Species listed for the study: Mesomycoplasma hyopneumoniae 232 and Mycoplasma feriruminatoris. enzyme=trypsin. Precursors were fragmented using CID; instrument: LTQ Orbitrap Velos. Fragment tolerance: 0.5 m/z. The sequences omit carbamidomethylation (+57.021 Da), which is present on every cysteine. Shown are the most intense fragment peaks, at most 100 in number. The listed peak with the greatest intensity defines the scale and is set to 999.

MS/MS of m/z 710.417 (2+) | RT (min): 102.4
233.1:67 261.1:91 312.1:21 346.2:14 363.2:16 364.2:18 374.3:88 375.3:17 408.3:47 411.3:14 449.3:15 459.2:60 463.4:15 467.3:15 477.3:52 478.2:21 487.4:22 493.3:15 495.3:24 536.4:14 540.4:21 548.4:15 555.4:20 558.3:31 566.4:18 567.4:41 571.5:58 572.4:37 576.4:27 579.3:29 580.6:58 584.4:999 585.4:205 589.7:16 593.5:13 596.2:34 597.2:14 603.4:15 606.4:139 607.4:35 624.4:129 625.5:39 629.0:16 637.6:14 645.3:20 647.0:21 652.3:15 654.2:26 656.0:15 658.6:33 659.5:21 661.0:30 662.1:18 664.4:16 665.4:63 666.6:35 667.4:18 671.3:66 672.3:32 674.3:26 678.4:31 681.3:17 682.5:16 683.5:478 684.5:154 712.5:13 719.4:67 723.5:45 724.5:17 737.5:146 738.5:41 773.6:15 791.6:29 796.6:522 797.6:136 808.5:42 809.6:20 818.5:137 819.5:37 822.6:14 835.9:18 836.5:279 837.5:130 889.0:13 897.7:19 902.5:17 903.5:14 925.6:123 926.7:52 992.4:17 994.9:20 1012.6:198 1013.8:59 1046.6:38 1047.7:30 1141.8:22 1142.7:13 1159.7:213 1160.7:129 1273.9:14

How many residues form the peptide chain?
The peptide has 12 residues.

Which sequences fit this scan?
LFFSEIVPIINK (high, 99%)

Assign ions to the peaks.
233.1 = a2, 261.1 = y2 or b2, 374.3 = y3, 375.3 = y3 iso1, 408.3 = b3, 477.3 = b4-H2O, 487.4 = y4, 495.3 = b4, 567.4 = y5-NH3, 584.4 = y5, 585.4 = y5 iso1, 606.4 = b5-H2O, 607.4 = b5-H2O iso1, 624.4 = b5, 625.5 = b5 iso1, 665.4 = y6-H2O, 683.5 = y6, 684.5 = y6 iso1, 719.4 = b6-H2O, 737.5 = b6, 738.5 = b6 iso1, 796.6 = y7, 797.6 = y7 iso1, 808.5 = a7, 818.5 = b7-H2O, 819.5 = b7-H2O iso1, 836.5 = b7, 837.5 = b7 iso1, 925.6 = y8, 926.7 = y8 iso1, 1012.6 = y9, 1013.8 = y9 iso1, 1046.6 = b9, 1047.7 = b9 iso1, 1159.7 = y10 or b10